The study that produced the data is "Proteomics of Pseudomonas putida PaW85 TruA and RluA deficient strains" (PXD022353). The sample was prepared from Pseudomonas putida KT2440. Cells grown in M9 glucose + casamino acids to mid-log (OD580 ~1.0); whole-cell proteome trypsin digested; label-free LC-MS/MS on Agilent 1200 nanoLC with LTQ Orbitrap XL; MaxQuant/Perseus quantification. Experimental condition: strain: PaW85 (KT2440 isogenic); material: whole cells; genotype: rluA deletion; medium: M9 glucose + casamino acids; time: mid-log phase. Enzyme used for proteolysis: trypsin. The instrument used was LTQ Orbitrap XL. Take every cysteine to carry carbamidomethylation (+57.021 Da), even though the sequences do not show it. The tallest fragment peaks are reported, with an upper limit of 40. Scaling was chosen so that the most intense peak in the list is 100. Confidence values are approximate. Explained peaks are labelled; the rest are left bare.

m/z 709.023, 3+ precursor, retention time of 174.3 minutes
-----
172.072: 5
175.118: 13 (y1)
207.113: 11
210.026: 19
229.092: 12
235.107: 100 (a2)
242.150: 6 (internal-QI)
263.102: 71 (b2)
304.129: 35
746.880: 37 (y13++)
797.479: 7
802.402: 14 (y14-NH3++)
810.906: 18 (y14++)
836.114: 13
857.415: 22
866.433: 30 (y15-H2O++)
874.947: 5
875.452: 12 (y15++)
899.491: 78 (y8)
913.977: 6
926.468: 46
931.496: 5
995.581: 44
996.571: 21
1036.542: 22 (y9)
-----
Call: DFIEQWQAAHPADQITVR (confidence 85%)
Theoretical neutral mass: 2124.0389 Da; Explained intensity: 61%; Bonds covered: 7 of 17; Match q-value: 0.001; Protein's organism: Pseudomonas putida; Order taken from the database: D1-F2, W6-A9, P11-V17